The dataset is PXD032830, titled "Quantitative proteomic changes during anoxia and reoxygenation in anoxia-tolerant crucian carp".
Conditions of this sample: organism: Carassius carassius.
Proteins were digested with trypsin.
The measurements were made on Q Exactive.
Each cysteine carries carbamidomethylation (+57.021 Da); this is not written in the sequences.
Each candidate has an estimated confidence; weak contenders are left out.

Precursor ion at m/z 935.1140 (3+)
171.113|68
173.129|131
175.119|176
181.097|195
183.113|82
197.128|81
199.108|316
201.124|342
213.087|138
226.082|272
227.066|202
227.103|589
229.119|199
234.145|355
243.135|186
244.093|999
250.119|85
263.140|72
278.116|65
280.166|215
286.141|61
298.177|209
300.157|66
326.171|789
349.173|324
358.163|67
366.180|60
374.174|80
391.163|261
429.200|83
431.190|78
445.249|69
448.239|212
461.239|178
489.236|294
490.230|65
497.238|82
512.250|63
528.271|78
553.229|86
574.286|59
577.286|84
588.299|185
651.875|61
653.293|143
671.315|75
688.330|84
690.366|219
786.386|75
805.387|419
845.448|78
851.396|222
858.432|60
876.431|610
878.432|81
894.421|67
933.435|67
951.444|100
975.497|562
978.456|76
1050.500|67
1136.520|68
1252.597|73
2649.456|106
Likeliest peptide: DQFPEVYVPTVFENYVADIEVDSK - very strong
Measured neutral mass: 2802.320 Da
Stretches of unproven order: D1-Q2, P4-V8, P9-E13, N14-Y15, S23-K24
Identified fragments: 171.113 int VA; 173.129 int TV-CO; 181.097 int PT-H2O; 183.113 int TV-H2O; 197.128 int VP; 199.108 int PT; 201.124 int TV; 226.082 b2-H2O; 227.066 b2-NH3; 227.103 int PE; 229.119 int EV; 234.145 y2; 243.135 int IE; 244.093 b2; 250.119 int NY-CO; 263.140 int VY; 278.116 int NY; 280.166 int VPT-H2O; 286.141 int VAD; 298.177 int VPT; 300.157 int ADI; 326.171 int PEV; 349.173 y3; 358.163 int DIE; 374.174 int FPE; 391.163 b3; 429.200 int ADIE; 448.239 y4; 461.239 int YVPT; 489.236 int PEVY; 490.230 int VFEN; 574.286 int PTVFE; 577.286 y5; 588.299 int PEVYV; 688.330 int PTVFEN; 690.366 y6; 805.387 y7; 858.432 y8-H2O; 876.431 y8; 975.497 y9; 978.456 b8; 1252.597 y11